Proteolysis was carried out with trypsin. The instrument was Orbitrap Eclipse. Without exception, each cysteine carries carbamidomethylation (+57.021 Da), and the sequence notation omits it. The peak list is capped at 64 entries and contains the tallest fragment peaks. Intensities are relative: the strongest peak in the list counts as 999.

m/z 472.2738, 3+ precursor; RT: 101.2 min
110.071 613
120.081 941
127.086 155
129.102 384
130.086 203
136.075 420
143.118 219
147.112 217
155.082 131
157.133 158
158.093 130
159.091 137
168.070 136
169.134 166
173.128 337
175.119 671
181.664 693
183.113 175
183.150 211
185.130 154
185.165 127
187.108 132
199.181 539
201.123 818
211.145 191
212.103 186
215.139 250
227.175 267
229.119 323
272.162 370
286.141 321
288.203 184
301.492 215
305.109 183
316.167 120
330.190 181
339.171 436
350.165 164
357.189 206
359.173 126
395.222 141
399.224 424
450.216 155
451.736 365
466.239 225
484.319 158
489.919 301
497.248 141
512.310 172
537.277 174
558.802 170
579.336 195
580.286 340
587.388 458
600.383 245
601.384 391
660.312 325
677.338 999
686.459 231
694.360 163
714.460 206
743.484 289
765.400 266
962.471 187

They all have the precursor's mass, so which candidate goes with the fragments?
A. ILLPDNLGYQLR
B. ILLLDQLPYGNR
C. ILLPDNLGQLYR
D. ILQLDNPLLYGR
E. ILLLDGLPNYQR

E, sequence ILLLDGLPNYQR. The b and y ions that match come to 4 for A, 3 for B, 3 for C, 2 for D and 7 for E.

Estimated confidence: 99%
Annotated peaks: imm Y (136.075), y1-NH3 (158.093), y1 (175.119), a2 (199.181), b2 (227.175), int LDG (286.141), y5^2+ (339.171), int LLDG (399.224), y3 (466.239), y4 (580.286), y5-NH3 (660.312), y5 (677.338), y8 (962.471)